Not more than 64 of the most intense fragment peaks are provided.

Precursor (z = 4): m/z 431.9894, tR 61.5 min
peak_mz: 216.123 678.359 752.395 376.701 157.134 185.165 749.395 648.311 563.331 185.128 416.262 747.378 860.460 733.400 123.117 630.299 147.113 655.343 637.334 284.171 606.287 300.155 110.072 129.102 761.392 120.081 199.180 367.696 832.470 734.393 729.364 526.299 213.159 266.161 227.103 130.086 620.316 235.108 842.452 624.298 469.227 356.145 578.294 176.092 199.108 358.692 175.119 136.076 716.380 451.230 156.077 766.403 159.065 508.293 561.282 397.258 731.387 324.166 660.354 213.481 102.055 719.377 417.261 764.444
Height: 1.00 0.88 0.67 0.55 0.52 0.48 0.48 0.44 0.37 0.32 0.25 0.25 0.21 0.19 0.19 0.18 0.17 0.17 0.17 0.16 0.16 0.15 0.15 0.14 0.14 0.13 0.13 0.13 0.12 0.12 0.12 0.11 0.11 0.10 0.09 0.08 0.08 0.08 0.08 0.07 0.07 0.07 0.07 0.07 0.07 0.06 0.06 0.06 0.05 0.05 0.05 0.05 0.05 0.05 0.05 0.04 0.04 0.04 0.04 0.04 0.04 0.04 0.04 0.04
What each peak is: 102.055 -> Imm-E; 110.072 -> Imm-H; 120.081 -> Imm-F; 129.102 -> y1-H2O; 130.086 -> y1-NH3; 147.113 -> y1; 185.165 -> a2; 213.159 -> b2; 266.161 -> y2-H2O; 284.171 -> y2; 356.145 -> int(PEE); 367.696 -> y6-H2O++; 376.701 -> y6++; 397.258 -> y3; 469.227 -> int(IPEE); 508.293 -> y4-H2O; 526.299 -> y4; 606.287 -> int(PEELH); 637.334 -> y5-H2O; 655.343 -> y5; 734.393 -> y6-H2O; 752.395 -> y6; 832.470 -> a8; 842.452 -> b8-H2O; 860.460 -> b8
Putative peptide: LVFREAGSIPEELHK (very high)
Mods: none | Formula: C78H125N21O23 | Theoretical neutral mass: 1723.9257 Da | Bond coverage: 8 of 14 | Species: Mus musculus | Order not shown by the fragments: L1-V2, F3-S8

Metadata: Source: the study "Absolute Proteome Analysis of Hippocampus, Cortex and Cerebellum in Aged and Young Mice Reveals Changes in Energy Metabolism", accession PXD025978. Taxon: Mus musculus. Protein cleavage by trypsin. Recorded with HCD fragmentation (instrument: Q Exactive HF).